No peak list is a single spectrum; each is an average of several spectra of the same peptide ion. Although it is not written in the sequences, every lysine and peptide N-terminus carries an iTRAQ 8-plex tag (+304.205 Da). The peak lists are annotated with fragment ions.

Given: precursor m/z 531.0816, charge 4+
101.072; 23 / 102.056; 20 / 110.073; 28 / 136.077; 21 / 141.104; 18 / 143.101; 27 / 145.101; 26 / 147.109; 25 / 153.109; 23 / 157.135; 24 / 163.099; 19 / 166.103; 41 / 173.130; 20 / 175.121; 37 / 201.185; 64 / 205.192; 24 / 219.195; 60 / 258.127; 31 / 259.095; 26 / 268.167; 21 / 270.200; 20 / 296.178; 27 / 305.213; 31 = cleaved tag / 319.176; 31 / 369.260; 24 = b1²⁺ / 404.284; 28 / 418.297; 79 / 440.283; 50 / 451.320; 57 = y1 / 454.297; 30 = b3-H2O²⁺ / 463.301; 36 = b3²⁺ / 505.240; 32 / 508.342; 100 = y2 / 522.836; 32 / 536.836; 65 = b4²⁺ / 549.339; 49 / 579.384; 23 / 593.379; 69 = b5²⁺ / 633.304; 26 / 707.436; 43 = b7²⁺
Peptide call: KSTFLLDSLGK - secure, 99%
PTMs: only the fixed ones | Chemical formula: C76[13C]21H165N22[15N]3O26 | Share of listed intensity explained: 32% | Organism: Escherichia coli | Order taken from the database: S2-T3, L6-D7, S8-L9

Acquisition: Taxon: Escherichia coli. Peptide fragmentation: HCD.